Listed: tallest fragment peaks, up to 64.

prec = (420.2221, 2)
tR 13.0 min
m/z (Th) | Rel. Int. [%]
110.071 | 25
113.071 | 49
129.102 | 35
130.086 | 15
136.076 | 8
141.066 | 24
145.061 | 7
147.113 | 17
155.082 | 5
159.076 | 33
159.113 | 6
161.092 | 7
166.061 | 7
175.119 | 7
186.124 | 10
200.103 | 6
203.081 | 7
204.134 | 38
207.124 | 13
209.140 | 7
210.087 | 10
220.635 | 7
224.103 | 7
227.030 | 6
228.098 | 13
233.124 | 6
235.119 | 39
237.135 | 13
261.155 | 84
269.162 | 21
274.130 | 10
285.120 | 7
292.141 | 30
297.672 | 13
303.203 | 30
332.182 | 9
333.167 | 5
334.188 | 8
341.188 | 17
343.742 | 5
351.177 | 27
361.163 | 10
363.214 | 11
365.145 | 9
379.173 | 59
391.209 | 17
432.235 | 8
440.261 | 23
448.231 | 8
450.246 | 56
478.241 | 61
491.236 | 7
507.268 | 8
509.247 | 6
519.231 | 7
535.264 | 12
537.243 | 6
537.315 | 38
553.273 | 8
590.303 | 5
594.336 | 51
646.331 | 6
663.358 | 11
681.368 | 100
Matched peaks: 147.11 -> y1, 204.13 -> y2, 303.20 -> y3, 440.26 -> y4, 220.64 -> y4^2+, 537.32 -> y5, 269.16 -> y5^2+, 594.34 -> y6, 297.67 -> y6^2+, 681.37 -> y7, 341.19 -> y7^2+, 159.08 -> b2, 537.24 -> b6, 129.10 -> y1-H2O, 130.09 -> y1-NH3, 186.12 -> y2-H2O, 663.36 -> y7-H2O, 332.18 -> y7-H2O^2+, 141.07 -> b2-H2O, 228.10 -> b3-H2O, 285.12 -> b4-H2O, 519.23 -> b6-H2O, 509.25 -> a6, 145.06 -> SG internal, 155.08 -> GP internal, 207.12 -> PH-CO internal, 209.14 -> HV-CO internal, 235.12 -> PH internal, 237.14 -> HV internal, 292.14 -> GPH internal, 334.19 -> PHV internal, 379.17 -> SGPH internal, 391.21 -> GPHV internal, 110.07 -> imm H
Candidates: {"GTSGPHVGK": "99%"}
Mods: none
Molecular formula: C35H58N12O12
From protein: Enhancer of filamentation 1 (NEDD9, Q14511)
Protein's organism: Homo sapiens
Measured neutral mass: 838.430 Da
Order not shown by the fragments: G1-T2

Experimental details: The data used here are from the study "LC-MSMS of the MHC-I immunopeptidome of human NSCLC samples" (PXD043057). The sample comes from Homo sapiens. Sample conditions: material: lung tumor tissue; clinical group: non-small cell lung carcinoma; extract: MHC class I immunoprecipitation (W6/32), eluted peptides. The spectra come from peptides that were not subjected to protease digestion. The instrument in this experiment was orbitrap.